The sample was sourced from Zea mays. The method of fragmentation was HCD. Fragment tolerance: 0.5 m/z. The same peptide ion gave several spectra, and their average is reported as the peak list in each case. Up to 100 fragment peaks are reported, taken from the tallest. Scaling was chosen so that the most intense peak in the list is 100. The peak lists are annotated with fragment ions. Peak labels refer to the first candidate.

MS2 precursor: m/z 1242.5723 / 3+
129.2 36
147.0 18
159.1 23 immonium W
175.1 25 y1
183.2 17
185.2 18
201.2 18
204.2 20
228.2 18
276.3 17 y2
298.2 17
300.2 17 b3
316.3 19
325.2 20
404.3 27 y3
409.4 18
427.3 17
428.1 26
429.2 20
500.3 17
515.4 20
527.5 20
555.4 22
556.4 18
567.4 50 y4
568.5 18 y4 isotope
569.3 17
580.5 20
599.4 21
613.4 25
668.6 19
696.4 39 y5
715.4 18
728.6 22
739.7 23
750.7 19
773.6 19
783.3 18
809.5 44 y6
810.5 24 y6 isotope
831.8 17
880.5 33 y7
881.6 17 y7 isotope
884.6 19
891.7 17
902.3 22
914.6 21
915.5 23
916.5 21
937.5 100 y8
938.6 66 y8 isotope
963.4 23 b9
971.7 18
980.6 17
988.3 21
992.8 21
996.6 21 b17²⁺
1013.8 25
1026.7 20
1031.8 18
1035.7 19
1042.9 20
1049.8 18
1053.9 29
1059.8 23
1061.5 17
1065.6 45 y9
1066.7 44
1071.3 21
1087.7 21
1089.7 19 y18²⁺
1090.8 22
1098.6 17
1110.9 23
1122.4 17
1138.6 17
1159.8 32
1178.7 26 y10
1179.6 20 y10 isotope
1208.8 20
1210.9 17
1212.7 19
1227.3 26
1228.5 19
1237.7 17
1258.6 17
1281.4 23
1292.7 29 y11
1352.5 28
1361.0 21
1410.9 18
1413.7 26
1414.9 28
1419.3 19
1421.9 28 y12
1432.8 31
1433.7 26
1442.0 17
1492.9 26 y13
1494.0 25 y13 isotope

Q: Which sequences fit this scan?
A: EGIDFSDAQNM(ox)QPVQEWELAENLQGALEYQTR - 90% / EGIDFSDAQNMQPVQEW(ox)ELAENLQGALEYQTR - 5%

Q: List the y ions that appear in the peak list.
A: y1, y2, y3, y4, y5, y6, y7, y8, y9, y10, y11, y12, y13 and y18.

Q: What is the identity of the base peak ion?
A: Peak at m/z 937.5, assigned y8: the last 8 residues (GALEYQTR), charge 1+.